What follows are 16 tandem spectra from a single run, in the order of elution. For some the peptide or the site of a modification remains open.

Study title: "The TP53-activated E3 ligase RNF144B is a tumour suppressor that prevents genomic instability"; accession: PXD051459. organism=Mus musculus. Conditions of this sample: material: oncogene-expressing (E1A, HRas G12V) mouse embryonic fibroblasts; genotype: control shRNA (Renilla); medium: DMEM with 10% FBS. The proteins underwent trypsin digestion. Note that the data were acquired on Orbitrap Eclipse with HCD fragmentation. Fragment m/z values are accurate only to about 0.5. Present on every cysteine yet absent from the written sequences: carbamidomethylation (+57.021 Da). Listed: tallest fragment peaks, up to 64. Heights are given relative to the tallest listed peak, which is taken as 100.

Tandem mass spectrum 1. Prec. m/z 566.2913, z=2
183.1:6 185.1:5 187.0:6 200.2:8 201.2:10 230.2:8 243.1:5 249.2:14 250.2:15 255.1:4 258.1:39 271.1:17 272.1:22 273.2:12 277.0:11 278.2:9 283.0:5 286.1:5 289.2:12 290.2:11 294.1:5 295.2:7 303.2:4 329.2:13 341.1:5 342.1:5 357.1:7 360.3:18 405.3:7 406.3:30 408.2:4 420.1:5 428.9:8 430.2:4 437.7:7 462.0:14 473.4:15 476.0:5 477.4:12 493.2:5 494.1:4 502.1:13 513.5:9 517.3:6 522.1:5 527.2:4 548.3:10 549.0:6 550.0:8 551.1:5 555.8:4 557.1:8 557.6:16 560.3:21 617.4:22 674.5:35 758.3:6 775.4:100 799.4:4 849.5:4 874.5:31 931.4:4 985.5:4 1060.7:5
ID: AGEVTNSLGQR
Conf.: near certain
Next best: none found
Explained intensity: 46%
Protein match: DNA (cytosine-5)-methyltransferase 1 (Dnmt1, P13864)
Location: 1203-1213
Observed mass: 1130.568 Da
Peak labels:
303.2,y2
360.3,y3
473.4,y4
560.3,y5
674.5,y6
775.4,y7
874.5,y8
1060.7,y10
258.1,b3
357.1,b4
286.1,y2-NH3
342.1,y3-H2O
758.3,y7-NH3
985.5,y9-H2O
230.2,a3
329.2,a4
430.2,a5
557.6,precursor-H2O²⁺

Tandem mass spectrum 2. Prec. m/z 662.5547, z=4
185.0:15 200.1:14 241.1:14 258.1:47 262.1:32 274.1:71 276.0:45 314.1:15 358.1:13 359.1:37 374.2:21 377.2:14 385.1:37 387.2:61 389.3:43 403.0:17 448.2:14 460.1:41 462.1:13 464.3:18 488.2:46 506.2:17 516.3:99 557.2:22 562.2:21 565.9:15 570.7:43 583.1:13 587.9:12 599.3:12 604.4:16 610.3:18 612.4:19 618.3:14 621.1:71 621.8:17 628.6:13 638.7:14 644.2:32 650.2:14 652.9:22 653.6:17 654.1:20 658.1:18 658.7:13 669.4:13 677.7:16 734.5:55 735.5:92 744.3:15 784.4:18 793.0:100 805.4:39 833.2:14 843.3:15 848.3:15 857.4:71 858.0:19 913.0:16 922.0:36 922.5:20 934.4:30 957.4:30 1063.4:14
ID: KAN(+0.98)GNARPETVTNDDEEALDEETK
Conf.: likely
Next best: KANGN(+0.98)ARPETVTNDDEEALDEETK (long shot)
Positional isomers that this scan does not fully resolve.
Protein match: RNA-binding protein 25 (Rbm25, B2RY56)
Location: 177-200
Observed mass: 2646.190 Da
Peak labels (best match):
377.2,y3
506.2,y4
734.5,y6
805.4,y7
934.4,y8
1063.4,y9
200.1,b2
557.2,b6
570.7,b11²⁺
677.7,b13²⁺
735.5,b14²⁺
793.0,b15²⁺
857.4,b16²⁺
922.0,b17²⁺
957.4,b18²⁺
913.0,b17-H2O²⁺
621.1,y5 or b12²⁺
658.1,precursor-H2O⁴⁺

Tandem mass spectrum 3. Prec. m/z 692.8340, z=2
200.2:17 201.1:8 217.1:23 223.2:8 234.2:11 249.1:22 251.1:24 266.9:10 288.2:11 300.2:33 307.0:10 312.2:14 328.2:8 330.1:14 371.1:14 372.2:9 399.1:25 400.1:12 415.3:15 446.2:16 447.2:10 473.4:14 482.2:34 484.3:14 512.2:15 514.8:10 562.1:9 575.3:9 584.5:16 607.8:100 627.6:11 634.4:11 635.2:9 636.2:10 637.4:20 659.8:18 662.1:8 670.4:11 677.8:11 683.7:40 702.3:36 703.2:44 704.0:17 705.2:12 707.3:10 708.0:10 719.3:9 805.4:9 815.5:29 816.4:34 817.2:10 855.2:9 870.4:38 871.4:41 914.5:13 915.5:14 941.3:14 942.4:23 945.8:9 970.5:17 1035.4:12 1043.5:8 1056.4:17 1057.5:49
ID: AGAQSVYACELSK isolated at M+1
Conf.: near certain
Next best: none found
Explained intensity: 17%
Protein match: Protein arginine N-methyltransferase 9 (Prmt9, Q3U3W5)
Location: 198-210
Observed mass: 1383.653 Da (M+1 peak)
Peak labels:
234.2,y2
636.2,y5
707.3,y6
870.4,y7
1056.4,y9
200.2,b3
328.2,b4
415.3,b5
300.2,a4
683.7,precursor-H2O²⁺

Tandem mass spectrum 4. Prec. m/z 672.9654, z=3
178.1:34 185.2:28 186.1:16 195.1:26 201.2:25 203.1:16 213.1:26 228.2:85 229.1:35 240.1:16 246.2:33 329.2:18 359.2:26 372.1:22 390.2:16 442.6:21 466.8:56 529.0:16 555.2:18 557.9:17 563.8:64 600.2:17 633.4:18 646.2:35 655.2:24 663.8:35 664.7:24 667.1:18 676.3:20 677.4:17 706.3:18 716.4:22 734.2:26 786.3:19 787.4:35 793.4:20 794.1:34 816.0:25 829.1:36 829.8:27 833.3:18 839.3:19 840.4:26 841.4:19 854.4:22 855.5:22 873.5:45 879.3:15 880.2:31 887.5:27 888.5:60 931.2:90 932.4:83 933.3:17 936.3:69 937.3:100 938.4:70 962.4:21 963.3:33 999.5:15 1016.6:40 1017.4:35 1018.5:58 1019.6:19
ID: GVDN(+0.98)GRAPDMAPEEVDESK
Conf.: very likely
Next best: none found
Explained intensity: 24%
Protein match: Neurabin-2 (Ppp1r9b, Q6R891)
Location: 365-383
Observed mass: 2015.874 Da
Peak labels:
706.3,y6
932.4,y8
466.8,y8²⁺
787.4,y14²⁺
816.0,y15²⁺
873.5,y16²⁺
931.2,y17²⁺
600.2,b6
442.6,b9²⁺
936.3,b18²⁺
667.1,precursor-H2O³⁺
933.3,y8 iso1

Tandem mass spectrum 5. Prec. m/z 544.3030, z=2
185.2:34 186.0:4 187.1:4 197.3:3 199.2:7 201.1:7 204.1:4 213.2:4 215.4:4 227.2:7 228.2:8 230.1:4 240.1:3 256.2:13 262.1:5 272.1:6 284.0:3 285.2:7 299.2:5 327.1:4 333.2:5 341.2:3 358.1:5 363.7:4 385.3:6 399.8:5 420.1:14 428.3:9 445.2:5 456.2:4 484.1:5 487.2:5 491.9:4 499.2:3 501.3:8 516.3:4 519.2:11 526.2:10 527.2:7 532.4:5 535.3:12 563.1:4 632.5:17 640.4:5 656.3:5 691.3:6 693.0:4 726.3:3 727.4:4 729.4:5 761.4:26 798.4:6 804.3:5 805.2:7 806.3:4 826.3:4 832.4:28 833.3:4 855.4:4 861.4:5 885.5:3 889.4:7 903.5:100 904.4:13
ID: AIAAELVSADK
Conf.: near certain
Next best: none found
Explained intensity: 63%
Protein match: Nuclear autoantigenic sperm protein (Nasp, Q99MD9)
Location: 10-20
Observed mass: 1086.591 Da
Peak labels:
262.1,y2
333.2,y3
420.1,y4
519.2,y5
632.5,y6
761.4,y7
832.4,y8
903.5,y9
185.2,b2
256.2,b3
327.1,b4
456.2,b5
501.3,y5-H2O
885.5,y9-H2O
228.2,a3
299.2,a4
428.3,a5
640.4,a7
727.4,a8
798.4,a9
535.3,precursor-H2O²⁺
833.3,y8 iso1
904.4,y9 iso1

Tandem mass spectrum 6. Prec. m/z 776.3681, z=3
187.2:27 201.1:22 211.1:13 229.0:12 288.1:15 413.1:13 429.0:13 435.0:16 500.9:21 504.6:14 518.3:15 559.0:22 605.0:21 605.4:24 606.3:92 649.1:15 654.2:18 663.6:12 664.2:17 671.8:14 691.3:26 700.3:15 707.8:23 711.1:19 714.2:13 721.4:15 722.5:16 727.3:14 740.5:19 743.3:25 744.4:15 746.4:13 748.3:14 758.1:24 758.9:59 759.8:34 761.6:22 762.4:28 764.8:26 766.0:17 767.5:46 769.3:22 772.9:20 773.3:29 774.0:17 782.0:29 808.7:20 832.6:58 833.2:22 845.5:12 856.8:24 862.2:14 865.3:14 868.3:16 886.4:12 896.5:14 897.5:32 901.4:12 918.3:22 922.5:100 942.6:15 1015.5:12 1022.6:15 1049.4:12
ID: none found
Observed mass: 2326.082 Da

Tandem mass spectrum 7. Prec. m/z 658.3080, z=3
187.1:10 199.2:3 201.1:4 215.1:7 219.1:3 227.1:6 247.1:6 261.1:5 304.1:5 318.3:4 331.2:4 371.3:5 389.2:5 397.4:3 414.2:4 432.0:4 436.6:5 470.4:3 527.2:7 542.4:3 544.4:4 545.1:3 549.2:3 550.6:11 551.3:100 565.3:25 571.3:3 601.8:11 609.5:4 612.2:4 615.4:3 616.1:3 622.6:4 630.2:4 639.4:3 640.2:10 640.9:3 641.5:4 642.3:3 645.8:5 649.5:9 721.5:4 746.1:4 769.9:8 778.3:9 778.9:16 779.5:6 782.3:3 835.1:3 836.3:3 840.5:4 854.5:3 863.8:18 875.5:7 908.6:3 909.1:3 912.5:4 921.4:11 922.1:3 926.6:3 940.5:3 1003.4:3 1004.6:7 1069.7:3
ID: MDGIDEQNESAHTLLGGGK isolated at M+1
Conf.: very likely
Next best: MDGIDEQN(+0.98)ESAHTLLGGGK (long shot)
Deamidation and a 13C precursor both add about 1 Da.
Explained intensity: 41%
Protein match: Centromere-associated protein E (Cenpe, Q6RT24)
Location: 1011-1029
Observed mass: 1971.902 Da (M+1 peak)
Peak labels (best match):
261.1,y3
318.3,y4
544.4,y6
940.5,y10
1069.7,y11
778.3,y15²⁺
835.1,y16²⁺
863.8,y17²⁺
921.4,y18²⁺
247.1,b2
304.1,b3
187.1,y2-NH3
551.3,b10-H2O²⁺
219.1,a2

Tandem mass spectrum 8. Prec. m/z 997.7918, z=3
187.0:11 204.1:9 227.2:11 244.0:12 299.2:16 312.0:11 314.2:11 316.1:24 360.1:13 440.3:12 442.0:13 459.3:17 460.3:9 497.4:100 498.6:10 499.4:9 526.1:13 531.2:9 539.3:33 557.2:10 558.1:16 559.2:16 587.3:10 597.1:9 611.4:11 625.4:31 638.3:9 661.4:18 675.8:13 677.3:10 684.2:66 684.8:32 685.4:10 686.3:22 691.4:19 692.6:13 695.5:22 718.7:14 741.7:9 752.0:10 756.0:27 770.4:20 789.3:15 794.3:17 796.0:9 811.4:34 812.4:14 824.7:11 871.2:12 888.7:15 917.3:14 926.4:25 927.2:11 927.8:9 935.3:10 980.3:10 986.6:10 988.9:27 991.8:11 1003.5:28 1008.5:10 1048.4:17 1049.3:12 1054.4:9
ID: AVQPHQQQMFGEELPESQDGEQPGPAR isolated at M+1
Conf.: likely
Next best: none found
Observed mass: 2990.354 Da (M+1 peak)
Peak labels:
497.4,y5
625.4,y6
811.4,y8
926.4,y9
1054.4,y10
684.2,y13²⁺
299.2,b3
661.4,b6
789.3,b7
917.3,b8
459.3,b8²⁺
1048.4,b9
691.4,b12²⁺
756.0,b13²⁺
498.6,y5 iso1
1049.3,b9 iso1

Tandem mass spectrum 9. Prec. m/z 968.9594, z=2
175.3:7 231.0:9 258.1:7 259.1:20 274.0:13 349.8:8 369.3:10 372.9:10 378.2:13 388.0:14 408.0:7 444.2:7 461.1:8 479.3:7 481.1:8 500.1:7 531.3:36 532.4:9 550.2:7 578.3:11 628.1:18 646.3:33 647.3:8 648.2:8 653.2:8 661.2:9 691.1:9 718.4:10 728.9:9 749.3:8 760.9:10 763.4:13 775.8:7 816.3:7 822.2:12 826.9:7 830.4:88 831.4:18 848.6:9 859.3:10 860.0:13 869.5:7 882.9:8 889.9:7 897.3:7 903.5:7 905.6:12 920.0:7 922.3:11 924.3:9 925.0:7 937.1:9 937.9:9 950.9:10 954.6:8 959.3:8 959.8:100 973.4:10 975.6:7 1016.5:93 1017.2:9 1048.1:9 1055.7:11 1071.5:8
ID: EEYGVTELGEPSN(+0.98)SAVVR
Conf.: near certain
Next best: none found
Explained intensity: 55%
Observed mass: 1935.904 Da
Peak labels:
175.3,y1
274.0,y2
444.2,y4
531.3,y5
646.3,y6
830.4,y8
959.3,y9
1016.5,y10
259.1,b2
479.3,b4
578.3,b5
461.1,b4-H2O
661.2,b6-H2O
903.5,b8-H2O
231.0,a2
550.2,a5
959.8,precursor-H2O²⁺
532.4,y5 iso1
647.3,y6 iso1
831.4,y8 iso1

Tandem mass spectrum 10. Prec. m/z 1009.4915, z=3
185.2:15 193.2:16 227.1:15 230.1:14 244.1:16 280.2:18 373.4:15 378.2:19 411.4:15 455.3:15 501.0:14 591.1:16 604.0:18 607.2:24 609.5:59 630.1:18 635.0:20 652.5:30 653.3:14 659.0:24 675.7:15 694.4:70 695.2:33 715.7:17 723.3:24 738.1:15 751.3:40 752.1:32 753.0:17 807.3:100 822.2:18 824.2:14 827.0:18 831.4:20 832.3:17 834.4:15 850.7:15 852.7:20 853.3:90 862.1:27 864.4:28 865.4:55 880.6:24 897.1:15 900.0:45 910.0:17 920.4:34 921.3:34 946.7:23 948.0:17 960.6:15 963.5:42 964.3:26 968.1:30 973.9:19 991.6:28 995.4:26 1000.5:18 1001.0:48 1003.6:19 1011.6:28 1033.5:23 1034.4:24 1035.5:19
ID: ALQDSHVIVEGGSGEGQGSPSLLLSDDETK isolated at M+1
Conf.: very likely
Next best: none found
Explained intensity: 33%
Protein match: TBC1 domain family member 9B (Tbc1d9b, Q5SVR0)
Location: 1131-1160
Observed mass: 3025.453 Da (M+1 peak)
Peak labels:
607.2,y5
694.4,y6
807.3,y7
920.4,y8
1033.5,y9
609.5,y11²⁺
948.0,y28³⁺
185.2,b2
751.3,b7
864.4,b8
963.5,b9
604.0,b12²⁺
230.1,y2-H2O
695.2,y6 iso1
964.3,b9 iso1

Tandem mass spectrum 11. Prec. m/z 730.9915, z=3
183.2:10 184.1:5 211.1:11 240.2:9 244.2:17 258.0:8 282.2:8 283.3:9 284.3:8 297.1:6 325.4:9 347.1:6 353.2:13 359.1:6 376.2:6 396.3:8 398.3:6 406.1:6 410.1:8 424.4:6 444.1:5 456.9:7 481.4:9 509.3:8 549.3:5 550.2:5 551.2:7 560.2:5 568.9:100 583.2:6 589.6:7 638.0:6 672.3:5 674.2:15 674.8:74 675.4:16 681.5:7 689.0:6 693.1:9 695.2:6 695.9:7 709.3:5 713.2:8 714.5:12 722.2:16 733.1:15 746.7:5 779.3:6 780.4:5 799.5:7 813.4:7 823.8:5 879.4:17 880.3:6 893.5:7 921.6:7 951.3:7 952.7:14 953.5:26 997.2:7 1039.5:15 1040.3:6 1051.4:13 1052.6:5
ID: AANFFSASCVPCADQSSFPK
Conf.: very likely
Next best: none found
Explained intensity: 30%
Protein match: Serotransferrin (TF, Q29443)
Location: 168-187
Observed mass: 2189.953 Da
Peak labels:
244.2,y2
283.3,y5²⁺
879.4,y8
1039.5,y9
568.9,y10²⁺
551.2,b5
709.3,b7
675.4,y6-H2O
733.1,y13-H2O²⁺
880.3,y8 iso1
1040.3,y9 iso1

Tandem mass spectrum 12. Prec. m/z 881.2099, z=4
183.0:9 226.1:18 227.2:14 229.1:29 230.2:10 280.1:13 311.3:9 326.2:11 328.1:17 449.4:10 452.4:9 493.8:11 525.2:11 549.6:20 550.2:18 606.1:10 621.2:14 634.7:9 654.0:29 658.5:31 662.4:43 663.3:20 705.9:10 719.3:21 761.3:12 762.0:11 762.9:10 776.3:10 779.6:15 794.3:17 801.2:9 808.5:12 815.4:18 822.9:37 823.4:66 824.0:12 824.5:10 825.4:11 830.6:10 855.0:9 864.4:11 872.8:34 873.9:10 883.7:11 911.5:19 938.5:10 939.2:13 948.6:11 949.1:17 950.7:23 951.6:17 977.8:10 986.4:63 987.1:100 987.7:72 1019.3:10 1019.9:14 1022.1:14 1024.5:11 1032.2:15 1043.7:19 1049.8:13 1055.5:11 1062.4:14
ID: MPYLSHQQLPAGILPMVPEVAQAVGVSQGHHTK isolated at M+1
Conf.: likely
Next best: MPYLSHQQLPAGILPMVPEVAQ(+0.98)AVGVSQGHHTK (long shot)
Protein match: Double-stranded RNA-binding protein Staufen homolog 1 (Stau1, Q9Z108)
Location: 315-347
Observed mass: 3520.810 Da (M+1 peak)
Peak labels (best match):
794.3,y7
950.7,y9
822.9,y16²⁺
872.8,y17²⁺
986.4,y19²⁺
658.5,y19³⁺
229.1,b2
662.4,b12²⁺
939.2,b17²⁺
987.7,b18²⁺
776.3,y23³⁺ or y7-H2O
951.6,y9 iso1

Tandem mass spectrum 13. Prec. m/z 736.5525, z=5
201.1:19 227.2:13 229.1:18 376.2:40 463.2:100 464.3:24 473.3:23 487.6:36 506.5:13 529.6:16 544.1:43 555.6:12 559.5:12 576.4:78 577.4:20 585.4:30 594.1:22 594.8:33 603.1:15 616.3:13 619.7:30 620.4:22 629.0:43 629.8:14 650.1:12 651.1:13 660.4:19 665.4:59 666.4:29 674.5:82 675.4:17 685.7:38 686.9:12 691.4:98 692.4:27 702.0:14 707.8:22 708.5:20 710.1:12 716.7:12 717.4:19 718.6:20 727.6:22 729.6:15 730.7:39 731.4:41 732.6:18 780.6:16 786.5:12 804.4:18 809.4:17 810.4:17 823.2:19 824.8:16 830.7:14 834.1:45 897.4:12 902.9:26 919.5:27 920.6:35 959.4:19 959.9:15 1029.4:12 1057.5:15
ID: TLHLQHNELTCIPEGFEHLSCLEDLDLSSNR isolated at M+1
Conf.: likely
Next best: TLHLQHN(+0.98)ELTCIPEGFEHLSCLEDLDLSSNR (long shot)
Protein match: Leucine-rich repeat-containing protein 40 (Lrrc40, Q9CRC8)
Location: 155-185
Observed mass: 3677.726 Da (M+1 peak)
Peak labels (best match):
376.2,y3
463.2,y4
576.4,y5
691.4,y6
804.4,y7
919.5,y8
544.1,b9²⁺
920.6,b23³⁺
674.5,b11²⁺ or b17³⁺
786.5,y7-H2O or b20³⁺
464.3,y4 iso1
577.4,y5 iso1
692.4,y6 iso1

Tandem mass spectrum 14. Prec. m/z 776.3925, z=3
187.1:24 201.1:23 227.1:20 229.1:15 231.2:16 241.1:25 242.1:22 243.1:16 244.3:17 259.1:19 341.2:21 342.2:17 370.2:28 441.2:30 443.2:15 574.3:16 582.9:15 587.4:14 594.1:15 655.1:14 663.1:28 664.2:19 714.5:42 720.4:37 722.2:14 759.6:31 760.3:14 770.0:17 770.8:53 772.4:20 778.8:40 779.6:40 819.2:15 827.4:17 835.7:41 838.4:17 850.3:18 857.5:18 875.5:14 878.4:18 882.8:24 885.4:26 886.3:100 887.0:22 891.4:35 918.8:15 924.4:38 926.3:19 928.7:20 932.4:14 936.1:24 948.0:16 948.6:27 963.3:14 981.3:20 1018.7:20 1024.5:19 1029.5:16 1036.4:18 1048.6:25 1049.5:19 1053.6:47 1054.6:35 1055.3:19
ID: not identified
Observed mass: 2326.156 Da

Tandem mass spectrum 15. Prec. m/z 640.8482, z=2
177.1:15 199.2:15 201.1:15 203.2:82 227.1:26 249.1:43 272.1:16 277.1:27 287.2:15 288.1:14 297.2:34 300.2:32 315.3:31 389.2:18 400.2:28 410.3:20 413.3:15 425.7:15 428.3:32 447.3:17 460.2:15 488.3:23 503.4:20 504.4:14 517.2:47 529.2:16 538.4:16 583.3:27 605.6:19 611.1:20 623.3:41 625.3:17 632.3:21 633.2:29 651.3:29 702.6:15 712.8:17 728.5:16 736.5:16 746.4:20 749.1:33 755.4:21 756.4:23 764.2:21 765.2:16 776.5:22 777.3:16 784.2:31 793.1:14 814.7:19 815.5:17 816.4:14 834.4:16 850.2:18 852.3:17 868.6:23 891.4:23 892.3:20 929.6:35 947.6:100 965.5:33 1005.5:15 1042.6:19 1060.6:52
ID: LYSTWIGGSILA
Conf.: near certain
Next best: none found
Explained intensity: 29%
Observed mass: 1279.682 Da
Peak labels:
203.2,y2
460.2,y5
517.2,y6
277.1,b2
651.3,b5
764.2,b6
965.5,b9
447.3,b4-H2O
633.2,b5-H2O
746.4,b6-H2O
1060.6,b10-H2O
249.1,a2
623.3,a5

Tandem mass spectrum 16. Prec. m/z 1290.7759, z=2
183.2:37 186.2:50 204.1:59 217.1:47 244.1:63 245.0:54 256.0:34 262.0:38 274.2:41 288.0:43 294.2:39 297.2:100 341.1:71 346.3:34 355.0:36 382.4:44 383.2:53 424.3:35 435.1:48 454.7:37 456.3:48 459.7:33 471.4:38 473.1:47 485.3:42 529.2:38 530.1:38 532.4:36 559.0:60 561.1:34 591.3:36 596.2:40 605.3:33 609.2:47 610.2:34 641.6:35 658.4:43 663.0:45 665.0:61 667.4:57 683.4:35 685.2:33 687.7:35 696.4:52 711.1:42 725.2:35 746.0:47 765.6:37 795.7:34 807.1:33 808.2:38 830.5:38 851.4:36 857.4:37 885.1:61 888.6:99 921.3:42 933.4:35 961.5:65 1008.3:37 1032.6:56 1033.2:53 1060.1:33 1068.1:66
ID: WLPLLGQLLLLWPRAAQPAGPIR isolated at M+1
Conf.: long shot
Next best: none found
Observed mass: 2579.537 Da (M+1 peak)
Peak labels:
288.0,y2
424.3,y4-H2O